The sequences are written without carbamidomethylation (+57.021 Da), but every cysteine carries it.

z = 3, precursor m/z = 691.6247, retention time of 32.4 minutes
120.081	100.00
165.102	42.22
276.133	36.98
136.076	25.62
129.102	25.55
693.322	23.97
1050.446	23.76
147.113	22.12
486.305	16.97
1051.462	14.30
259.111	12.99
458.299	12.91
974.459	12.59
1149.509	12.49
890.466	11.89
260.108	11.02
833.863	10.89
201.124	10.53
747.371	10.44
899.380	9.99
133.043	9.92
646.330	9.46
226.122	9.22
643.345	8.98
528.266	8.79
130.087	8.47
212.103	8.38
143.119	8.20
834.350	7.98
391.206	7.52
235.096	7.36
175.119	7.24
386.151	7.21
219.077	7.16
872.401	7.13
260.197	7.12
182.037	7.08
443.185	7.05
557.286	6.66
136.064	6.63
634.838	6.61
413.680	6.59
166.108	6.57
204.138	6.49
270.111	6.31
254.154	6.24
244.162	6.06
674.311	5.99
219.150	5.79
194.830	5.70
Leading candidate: FQMMQEEVCDECPNKK 90%
Elemental formula: C84H133N23O30S4
Calculated mass: 2071.8472 Da
Precursor mass error: +2.5 ppm
Bond coverage: 7 of 15
Residues whose order the peaks leave open: F1-Q2, M4-E7, C9-E11, P13-K15
Fragment matches:
120.081	100.00 immonium F
165.102	42.22 ?
276.133	36.98 b2
136.076	25.62 ?
129.102	25.55 y1-18
693.322	23.97 ?
1050.446	23.76 y8
147.113	22.12 y1
486.305	16.97 y4
1051.462	14.30 ?
259.111	12.99 b2-17
458.299	12.91 ?
974.459	12.59 ?
1149.509	12.49 y9
890.466	11.89 ?
260.108	11.02 internal QM
833.863	10.89 y13^2+
201.124	10.53 ?
747.371	10.44 ?
899.380	9.99 y14^2+
133.043	9.92 immonium C(cam)
646.330	9.46 y5
226.122	9.22 ?
643.345	8.98 ?
528.266	8.79 ?
130.087	8.47 y1-17
212.103	8.38 internal PN
143.119	8.20 ?
834.350	7.98 ?
391.206	7.52 ?
235.096	7.36 ?
175.119	7.24 ?
386.151	7.21 ?
219.077	7.16 ?
872.401	7.13 y7-18
260.197	7.12 ?
182.037	7.08 ?
443.185	7.05 ?
557.286	6.66 ?
136.064	6.63 ?
634.838	6.61 ?
413.680	6.59 ?
166.108	6.57 ?
204.138	6.49 ?
270.111	6.31 ?
254.154	6.24 ?
244.162	6.06 ?
674.311	5.99 ?
219.150	5.79 ?
194.830	5.70 ?

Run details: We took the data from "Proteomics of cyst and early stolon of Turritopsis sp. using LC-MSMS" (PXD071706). Recorded for this sample: organism: Turritopsis sp; material: cyst; treatment: mechanical injury. Cleaved with trypsin. MS2 spectra: HCD, acquired on LTQ Orbitrap.